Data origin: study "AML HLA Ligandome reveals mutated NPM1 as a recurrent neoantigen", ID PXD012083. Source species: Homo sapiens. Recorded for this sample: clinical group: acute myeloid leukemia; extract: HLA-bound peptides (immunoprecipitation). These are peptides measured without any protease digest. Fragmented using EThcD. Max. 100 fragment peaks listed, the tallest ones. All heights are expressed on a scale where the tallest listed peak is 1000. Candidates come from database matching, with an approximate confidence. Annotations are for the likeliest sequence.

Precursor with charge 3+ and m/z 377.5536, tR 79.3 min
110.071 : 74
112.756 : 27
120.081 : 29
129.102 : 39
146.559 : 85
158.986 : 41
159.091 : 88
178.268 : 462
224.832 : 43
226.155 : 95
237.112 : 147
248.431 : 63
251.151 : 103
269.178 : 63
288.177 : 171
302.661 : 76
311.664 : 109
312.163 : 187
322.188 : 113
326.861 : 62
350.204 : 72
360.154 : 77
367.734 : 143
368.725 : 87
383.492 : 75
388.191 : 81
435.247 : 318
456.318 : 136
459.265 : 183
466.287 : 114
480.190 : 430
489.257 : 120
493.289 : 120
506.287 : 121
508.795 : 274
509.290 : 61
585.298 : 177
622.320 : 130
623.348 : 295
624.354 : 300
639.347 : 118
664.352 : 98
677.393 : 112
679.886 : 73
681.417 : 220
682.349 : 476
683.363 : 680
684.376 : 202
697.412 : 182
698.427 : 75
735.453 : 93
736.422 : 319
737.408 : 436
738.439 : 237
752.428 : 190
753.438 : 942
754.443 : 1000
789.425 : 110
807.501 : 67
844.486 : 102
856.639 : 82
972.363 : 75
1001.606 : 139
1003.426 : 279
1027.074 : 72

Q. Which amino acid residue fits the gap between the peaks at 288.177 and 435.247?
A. Observed difference: 147.070. Matching residue: phenylalanine (F). Residue mass: 147.068.

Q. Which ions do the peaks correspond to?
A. {"456.32": "y4", "697.41": "z6", "844.49": "z7", "489.26": "b4", "288.18": "c2", "435.25": "c3", "506.29": "c4", "789.43": "c6", "459.27": "c7++", "508.80": "c8++", "698.43": "z6+H", "120.08": "immonium F", "159.09": "immonium W"}

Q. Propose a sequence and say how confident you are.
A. NRFAWPKVL
Probability: 99%

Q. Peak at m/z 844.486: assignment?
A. That peak, m/z 844.486, is z7: the last 7 residues (FAWPKVL), charge 1+.